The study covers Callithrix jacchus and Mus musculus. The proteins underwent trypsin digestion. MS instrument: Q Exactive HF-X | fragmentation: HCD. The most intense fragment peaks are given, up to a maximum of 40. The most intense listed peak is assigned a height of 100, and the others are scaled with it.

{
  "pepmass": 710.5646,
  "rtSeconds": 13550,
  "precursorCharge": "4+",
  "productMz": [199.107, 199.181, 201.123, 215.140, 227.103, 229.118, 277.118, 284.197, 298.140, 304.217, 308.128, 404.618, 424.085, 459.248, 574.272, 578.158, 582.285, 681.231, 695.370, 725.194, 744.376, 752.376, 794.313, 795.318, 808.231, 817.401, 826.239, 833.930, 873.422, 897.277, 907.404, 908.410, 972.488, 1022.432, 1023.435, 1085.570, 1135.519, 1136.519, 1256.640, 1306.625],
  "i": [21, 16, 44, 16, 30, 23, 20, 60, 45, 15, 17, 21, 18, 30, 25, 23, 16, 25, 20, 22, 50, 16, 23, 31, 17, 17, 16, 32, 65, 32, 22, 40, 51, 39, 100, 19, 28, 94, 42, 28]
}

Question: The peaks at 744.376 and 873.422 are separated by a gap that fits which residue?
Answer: The distance between the peaks is 129.046, which fits the residue mass of glutamate (E), 129.043.

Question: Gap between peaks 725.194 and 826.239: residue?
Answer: The gap amounts to 101.045; the matching residue is threonine (T) at residue mass 101.048.

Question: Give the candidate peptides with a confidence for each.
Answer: M(+15.99)C(+58.01)DPGM(+15.99)TAFEPEALGNLVEGLDFHR
How sure: 99%

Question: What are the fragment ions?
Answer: 298.140 is int PEA, 424.085 is b3+, 459.248 is y3+, 574.272 is y4+, 578.158 is b5+, 582.285 is int PEALGN, 725.194 is b6+, 744.376 is y6+, 808.231 is b7-H2O+, 826.239 is b7+, 833.930 is y15++, 873.422 is y7+, 897.277 is b8+, 972.488 is y8+, 1085.570 is y9+, 1256.640 is y11+
Another precursor seems to contribute: LGILDLLDEEC(+58.01)K (2+, m/z 709.86): 284.197 is b3+, 308.128 is y2+, 907.404 is y7+, 1022.432 is y8+, 1135.519 is y9+